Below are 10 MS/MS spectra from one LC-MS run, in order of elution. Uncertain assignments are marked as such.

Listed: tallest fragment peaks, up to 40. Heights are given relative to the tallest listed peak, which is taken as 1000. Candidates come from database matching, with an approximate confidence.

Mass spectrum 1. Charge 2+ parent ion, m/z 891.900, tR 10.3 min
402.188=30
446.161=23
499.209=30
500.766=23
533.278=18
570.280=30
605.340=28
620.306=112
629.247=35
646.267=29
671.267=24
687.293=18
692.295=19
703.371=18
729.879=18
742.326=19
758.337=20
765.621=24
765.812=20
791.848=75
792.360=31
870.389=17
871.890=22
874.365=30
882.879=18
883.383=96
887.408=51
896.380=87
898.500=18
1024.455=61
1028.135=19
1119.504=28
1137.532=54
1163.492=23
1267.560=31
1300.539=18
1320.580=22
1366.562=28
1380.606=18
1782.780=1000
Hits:
1. TVSDNELQEM[+15.9949]SNQGSK - 0.90
Interpreted peaks:
533.28 → y(5)
620.31 → y(6)
896.38 → y(8)
1024.46 → y(9)
1137.53 → y(10)
1380.61 → y(12)
791.85 → y(14)(2+)
646.27 → b(6)
887.41 → b(8)
1163.49 → b(10)
1119.50 → y(10)-18
499.21 → b(5)-18
629.25 → b(6)-17
742.33 → b(7)-17
870.39 → b(8)-17
882.88 → prec-18(2+)
883.38 → prec-17(2+)

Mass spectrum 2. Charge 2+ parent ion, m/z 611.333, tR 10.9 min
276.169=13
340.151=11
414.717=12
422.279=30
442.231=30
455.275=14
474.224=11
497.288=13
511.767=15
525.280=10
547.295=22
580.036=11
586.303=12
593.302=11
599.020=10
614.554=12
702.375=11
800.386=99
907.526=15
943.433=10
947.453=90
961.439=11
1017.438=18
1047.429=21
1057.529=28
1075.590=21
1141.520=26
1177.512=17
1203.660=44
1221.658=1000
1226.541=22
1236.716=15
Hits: unknown

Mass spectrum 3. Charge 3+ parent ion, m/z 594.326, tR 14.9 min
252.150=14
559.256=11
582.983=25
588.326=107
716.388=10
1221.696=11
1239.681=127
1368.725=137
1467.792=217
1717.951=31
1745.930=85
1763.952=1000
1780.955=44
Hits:
1. [+57.0215]-QKVEPLRAELQEGAR - 0.25
2. QK[+57.0215]VEPLRAELQEGAR - 0.10
3. none of these - 0.65
Interpreted peaks, assuming the first:
1239.68 → y(11)
1368.73 → y(12)
1467.79 → y(13)
1221.70 → b(10)
588.33 → prec-18(3+)
1780.96 → prec

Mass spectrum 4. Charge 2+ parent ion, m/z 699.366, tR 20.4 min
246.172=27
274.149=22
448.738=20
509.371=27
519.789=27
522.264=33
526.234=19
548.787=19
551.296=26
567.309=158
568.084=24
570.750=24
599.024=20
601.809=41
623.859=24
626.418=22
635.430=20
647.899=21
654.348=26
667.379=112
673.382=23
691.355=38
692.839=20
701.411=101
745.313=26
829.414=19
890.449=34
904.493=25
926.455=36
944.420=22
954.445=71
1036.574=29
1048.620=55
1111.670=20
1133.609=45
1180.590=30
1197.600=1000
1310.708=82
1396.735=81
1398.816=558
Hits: no confident match

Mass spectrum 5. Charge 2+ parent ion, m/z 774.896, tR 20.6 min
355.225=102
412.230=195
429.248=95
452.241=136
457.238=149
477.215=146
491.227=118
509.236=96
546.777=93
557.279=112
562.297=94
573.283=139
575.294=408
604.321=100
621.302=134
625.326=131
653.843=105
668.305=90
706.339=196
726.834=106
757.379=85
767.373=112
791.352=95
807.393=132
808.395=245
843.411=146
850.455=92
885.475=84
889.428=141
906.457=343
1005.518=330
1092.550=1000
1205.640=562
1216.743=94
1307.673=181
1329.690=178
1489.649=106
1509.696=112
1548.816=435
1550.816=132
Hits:
1. GQGTLSVVTMYH[+57.0215]AK - 0.70
2. GQGTLSVVTMYHAK[+57.0215] - 0.05
3. none of these - 0.25
Interpreted peaks, assuming the first:
412.23 → y(3)
575.29 → y(4)
706.34 → y(5)
807.39 → y(6)
906.46 → y(7)
1005.52 → y(8)
1092.55 → y(9)
546.78 → y(9)(2+)
1205.64 → y(10)
653.84 → y(11)(2+)
457.24 → b(5)
557.28 → y(4)-18
889.43 → y(7)-17
625.33 → b(7)-18
429.25 → a(5)

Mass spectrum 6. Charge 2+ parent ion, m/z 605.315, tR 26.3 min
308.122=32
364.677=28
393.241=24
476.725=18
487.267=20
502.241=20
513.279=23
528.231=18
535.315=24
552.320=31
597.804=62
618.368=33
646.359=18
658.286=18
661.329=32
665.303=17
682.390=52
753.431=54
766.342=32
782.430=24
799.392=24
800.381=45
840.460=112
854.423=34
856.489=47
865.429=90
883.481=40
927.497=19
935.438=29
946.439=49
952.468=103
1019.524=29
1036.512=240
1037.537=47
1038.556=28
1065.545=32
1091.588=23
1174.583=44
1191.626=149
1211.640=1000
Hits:
1. [+57.0215]-QPSSAFAAFVK - 0.35
2. none of these - 0.65
Interpreted peaks:
535.32 → y(5)
682.39 → y(6)
753.43 → y(7)
840.46 → y(8)
927.50 → y(9)
528.23 → b(5)
658.29 → b(6)-17
946.44 → b(9)-18

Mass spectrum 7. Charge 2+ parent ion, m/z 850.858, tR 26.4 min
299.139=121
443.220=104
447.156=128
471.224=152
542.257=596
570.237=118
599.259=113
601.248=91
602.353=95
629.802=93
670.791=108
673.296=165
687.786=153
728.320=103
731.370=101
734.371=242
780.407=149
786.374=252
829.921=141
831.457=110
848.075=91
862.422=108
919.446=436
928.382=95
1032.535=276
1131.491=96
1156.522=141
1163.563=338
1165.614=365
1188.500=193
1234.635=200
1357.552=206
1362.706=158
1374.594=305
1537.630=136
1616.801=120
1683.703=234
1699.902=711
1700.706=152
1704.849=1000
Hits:
1. YYWGGQYTW[+31.9898]DMAK - 0.25
2. YYWGGQYTWDM[+31.9898]AK - 0.10
3. none of these - 0.65
Interpreted peaks, assuming the first:
1131.49 → y(9)
1188.50 → y(10)
1374.59 → y(11)
687.79 → y(11)(2+)
1537.63 → y(12)
570.24 → b(4)
928.38 → y(7)-18
1357.55 → y(11)-17
299.14 → a(2)
1700.71 → prec

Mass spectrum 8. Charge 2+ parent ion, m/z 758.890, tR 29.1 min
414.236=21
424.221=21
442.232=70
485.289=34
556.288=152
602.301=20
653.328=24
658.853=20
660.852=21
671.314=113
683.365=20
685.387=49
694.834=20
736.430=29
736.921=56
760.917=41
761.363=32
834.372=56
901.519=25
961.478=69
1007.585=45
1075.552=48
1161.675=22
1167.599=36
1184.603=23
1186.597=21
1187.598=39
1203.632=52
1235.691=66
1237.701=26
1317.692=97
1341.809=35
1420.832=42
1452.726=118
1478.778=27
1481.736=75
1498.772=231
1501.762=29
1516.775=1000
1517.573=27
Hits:
1. EALQIKYN[+0.9840]FSFR - 0.99
Interpreted peaks:
556.29 → y(4)
671.31 → y(5)
834.37 → y(6)
1075.55 → y(8)
1203.63 → y(9)
602.30 → y(9)(2+)
658.85 → y(10)(2+)
442.23 → b(4)
1186.60 → y(9)-17
424.22 → b(4)-18
414.24 → a(4)
1516.78 → prec

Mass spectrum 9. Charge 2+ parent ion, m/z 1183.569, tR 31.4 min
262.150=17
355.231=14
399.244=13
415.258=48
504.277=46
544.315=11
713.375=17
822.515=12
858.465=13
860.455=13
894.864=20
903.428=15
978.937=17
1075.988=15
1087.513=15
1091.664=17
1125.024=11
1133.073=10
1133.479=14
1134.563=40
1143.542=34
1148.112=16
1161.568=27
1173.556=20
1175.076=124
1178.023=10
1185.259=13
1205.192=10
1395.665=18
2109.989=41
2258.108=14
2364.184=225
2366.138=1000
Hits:
1. AALAAFNAQNN[+0.9840]GSNFQLEEISR - 0.35
2. AALAAFN[+0.9840]AQNNGSNFQLEEISR - 0.05
3. none of these - 0.60
Interpreted peaks, assuming the first:
262.15 → y(2)
504.28 → y(4)
1087.51 → b(11)
713.38 → b(8)-17
1175.08 → prec-17(2+)
2366.14 → prec

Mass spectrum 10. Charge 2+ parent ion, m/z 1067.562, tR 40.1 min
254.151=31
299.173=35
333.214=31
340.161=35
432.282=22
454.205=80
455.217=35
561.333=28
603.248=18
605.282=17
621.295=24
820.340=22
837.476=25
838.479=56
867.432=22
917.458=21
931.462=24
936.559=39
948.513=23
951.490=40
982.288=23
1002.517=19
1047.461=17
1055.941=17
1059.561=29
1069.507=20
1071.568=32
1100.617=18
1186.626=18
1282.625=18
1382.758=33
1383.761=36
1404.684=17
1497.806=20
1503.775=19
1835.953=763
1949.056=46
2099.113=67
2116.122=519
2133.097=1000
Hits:
1. [+57.0215]-QLPGGQNPVSYVYLEVVSK - 0.40
2. none of these - 0.60
Interpreted peaks:
333.21 → y(3)
432.28 → y(4)
561.33 → y(5)
837.48 → y(7)
1186.63 → y(10)
1382.76 → y(12)
1835.95 → y(17)
1949.06 → y(18)
299.17 → b(2)
621.30 → b(6)-17
931.46 → b(9)-17
340.16 → int. QNP
454.21 → int. PGGQN
1383.76 → y(12) isotope

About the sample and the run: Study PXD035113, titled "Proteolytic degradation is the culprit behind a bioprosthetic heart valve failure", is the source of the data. In terms of species, the sample is from Homo sapiens. Leaflet tissue homogenised in T-PER with protease inhibitors, acetone precipitation, urea, DTT/iodoacetamide, trypsin digestion, C18 ZipTip desalting; nanoUHPLC C18 (Bruker Fifteen column), timsTOF Pro DDA-PASEF, positive mode. The protease here was trypsin.